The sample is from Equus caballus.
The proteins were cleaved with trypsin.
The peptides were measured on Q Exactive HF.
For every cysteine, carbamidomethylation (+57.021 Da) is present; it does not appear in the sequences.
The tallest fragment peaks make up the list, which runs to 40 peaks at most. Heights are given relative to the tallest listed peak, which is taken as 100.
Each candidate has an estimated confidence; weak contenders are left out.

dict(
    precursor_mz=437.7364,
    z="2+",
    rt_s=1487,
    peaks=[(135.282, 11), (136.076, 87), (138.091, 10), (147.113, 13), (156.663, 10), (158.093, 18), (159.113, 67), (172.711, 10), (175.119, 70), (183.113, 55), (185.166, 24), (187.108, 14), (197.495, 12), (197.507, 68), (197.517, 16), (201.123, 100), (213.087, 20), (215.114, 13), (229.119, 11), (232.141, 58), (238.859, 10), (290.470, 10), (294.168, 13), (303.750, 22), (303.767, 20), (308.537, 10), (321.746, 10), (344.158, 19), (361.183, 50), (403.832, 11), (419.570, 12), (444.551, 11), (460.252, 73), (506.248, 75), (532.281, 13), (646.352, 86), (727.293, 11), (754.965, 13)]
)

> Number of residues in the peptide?
It has 8 residues.

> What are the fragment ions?
175.119 [y1 +R], 232.141 [y2 +G], 361.183 [y3 +E], 460.252 [y4 +V], 646.352 [y6 +SV], 229.119 [b2 +EV], 158.093 [y1-NH3], 215.114 [y2-NH3], 344.158 [y3-NH3], 201.123 [a2], 159.113 [int. VS-CO], 187.108 [int. VS]

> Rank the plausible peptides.
EVSVVEGR
Match confidence: 0.99

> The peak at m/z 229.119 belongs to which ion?
mz=229.119; ion=b2; description=the first 2 residues (EV), charge 1+

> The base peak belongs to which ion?
That's a2 at m/z 201.123, in other words the first 2 residues (EV), charge 1+, minus CO.